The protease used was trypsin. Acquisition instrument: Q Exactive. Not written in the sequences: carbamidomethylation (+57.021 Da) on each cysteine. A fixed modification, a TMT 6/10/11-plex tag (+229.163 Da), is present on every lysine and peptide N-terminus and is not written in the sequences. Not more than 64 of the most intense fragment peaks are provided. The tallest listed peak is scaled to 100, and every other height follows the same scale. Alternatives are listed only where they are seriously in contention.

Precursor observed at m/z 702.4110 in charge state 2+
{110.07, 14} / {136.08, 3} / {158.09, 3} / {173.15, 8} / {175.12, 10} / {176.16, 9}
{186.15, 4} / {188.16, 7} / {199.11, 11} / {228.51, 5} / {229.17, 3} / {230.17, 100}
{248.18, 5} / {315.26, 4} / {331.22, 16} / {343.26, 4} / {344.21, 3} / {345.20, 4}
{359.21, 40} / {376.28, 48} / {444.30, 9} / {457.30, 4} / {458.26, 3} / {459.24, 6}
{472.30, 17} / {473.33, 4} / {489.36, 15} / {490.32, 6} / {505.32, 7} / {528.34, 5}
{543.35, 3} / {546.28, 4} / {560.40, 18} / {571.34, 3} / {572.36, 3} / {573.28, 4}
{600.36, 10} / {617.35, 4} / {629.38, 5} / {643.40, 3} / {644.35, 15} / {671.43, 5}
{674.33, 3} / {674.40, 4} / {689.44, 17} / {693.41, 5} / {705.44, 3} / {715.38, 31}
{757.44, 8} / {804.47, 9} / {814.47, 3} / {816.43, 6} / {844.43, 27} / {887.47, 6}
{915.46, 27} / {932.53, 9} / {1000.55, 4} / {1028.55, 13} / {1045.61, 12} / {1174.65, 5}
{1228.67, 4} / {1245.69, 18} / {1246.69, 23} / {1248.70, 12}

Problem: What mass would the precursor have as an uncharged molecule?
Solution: 1402.807 Da, from (m/z − 1.00728) × 2.

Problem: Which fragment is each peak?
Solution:
  230.17 cleaved tag
  376.28 y1
  359.21 b1
  715.38 b4
  915.46 b6
  844.43 b5
  560.40 y3
  472.30 b2
  689.44 y4
  331.22 a1
  489.36 y2
  1028.55 b7
  1045.61 y7
  600.36 b3
  804.47 y5
  444.30 a2
  932.53 y6
  887.47 a6
  816.43 a5
  671.43 y4-H2O
  693.41 precursor-H2O++
  1000.55 a7
  572.36 a3
  458.26 y6-NH3++

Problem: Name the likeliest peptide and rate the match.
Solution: ELQDEAIK (secure, 99%)

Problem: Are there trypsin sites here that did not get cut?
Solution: None were missed.